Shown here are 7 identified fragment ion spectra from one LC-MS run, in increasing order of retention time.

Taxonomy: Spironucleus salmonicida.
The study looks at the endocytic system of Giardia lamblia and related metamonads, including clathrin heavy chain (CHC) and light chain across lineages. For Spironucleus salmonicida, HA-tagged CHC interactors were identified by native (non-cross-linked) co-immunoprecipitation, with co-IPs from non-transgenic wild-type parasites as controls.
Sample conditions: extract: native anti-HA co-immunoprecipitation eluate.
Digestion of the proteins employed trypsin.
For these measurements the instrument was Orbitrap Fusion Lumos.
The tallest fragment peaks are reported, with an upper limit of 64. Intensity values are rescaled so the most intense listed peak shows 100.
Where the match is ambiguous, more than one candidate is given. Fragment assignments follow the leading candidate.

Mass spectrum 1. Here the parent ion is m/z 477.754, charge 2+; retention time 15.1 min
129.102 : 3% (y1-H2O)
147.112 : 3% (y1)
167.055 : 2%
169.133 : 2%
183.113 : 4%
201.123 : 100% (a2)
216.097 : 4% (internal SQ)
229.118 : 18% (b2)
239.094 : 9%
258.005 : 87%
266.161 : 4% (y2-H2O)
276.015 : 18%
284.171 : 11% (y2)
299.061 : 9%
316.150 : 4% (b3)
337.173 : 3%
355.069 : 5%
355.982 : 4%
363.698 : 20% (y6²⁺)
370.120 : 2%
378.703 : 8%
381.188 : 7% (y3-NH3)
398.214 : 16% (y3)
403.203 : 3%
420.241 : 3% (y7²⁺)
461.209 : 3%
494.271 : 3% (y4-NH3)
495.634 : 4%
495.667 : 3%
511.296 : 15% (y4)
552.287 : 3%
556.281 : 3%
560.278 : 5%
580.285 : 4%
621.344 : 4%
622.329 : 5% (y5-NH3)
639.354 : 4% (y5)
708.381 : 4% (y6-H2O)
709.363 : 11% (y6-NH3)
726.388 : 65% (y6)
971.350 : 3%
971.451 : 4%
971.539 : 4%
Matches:
  DLSQINHK	99%
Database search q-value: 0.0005

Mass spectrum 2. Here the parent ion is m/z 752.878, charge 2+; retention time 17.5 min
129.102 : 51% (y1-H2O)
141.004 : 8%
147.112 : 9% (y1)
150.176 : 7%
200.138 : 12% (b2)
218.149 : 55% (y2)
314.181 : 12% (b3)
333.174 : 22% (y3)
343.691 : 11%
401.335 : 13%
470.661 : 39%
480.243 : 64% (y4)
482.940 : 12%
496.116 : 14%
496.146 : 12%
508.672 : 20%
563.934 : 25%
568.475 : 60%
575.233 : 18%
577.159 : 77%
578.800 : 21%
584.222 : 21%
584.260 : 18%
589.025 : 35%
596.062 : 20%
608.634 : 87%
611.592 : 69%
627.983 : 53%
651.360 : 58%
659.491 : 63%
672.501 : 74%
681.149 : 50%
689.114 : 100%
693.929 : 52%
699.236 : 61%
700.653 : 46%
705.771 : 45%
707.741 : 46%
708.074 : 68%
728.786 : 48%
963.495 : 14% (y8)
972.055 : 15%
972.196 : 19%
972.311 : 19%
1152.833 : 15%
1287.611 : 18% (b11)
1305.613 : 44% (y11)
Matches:
  AKNNNNQLQFDAK	90%
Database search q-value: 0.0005

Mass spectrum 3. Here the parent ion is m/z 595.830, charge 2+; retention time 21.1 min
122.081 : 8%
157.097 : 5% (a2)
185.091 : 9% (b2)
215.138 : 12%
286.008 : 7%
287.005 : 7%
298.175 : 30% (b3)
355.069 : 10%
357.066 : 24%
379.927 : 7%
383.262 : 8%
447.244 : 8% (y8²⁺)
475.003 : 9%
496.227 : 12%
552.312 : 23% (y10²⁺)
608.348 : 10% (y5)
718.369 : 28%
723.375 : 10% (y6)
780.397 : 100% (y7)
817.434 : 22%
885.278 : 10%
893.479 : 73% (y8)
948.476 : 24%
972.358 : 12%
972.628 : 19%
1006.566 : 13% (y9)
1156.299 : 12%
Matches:
  SPIIGDKFASR	99%
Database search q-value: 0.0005

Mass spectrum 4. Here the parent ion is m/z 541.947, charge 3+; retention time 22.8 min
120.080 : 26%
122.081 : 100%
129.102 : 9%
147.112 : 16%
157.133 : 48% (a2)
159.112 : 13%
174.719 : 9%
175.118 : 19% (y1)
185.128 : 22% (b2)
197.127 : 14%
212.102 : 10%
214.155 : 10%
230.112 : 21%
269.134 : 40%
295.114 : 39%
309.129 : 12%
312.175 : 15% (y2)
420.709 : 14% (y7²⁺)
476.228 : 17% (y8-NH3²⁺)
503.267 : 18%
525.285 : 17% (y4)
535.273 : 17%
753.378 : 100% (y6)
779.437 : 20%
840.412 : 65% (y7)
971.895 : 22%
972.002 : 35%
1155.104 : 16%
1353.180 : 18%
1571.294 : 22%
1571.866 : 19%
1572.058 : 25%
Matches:
  ALTQELQSPMNVHR	90%
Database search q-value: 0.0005

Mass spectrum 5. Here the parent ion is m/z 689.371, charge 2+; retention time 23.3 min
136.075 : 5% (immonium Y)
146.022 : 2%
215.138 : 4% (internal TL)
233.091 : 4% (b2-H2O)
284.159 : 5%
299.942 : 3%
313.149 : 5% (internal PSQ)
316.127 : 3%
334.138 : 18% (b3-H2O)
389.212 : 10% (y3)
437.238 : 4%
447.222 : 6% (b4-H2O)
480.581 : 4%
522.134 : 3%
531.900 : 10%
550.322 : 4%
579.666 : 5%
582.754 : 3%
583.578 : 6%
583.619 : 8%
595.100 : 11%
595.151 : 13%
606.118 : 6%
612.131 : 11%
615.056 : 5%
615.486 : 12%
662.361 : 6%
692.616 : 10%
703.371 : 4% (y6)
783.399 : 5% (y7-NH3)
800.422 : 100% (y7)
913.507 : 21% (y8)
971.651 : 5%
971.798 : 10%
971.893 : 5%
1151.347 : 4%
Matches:
  YSTLLPSQVNQK	90%
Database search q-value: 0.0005

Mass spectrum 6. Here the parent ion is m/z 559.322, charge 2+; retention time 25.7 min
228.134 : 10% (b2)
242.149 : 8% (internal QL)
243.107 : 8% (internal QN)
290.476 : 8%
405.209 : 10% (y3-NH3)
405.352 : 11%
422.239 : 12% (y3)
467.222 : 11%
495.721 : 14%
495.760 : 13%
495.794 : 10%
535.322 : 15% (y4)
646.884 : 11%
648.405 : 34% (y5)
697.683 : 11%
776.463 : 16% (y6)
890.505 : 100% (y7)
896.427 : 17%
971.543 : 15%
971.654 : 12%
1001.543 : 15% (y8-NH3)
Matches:
  VQNQLLQFK	99%
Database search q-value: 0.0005

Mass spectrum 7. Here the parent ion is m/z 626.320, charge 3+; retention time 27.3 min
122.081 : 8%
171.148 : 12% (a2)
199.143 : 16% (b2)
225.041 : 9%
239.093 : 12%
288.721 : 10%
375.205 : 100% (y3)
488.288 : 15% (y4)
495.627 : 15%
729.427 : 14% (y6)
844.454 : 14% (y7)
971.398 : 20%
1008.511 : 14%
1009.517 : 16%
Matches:
  VVFTQDQSQDLQIPMK	90%
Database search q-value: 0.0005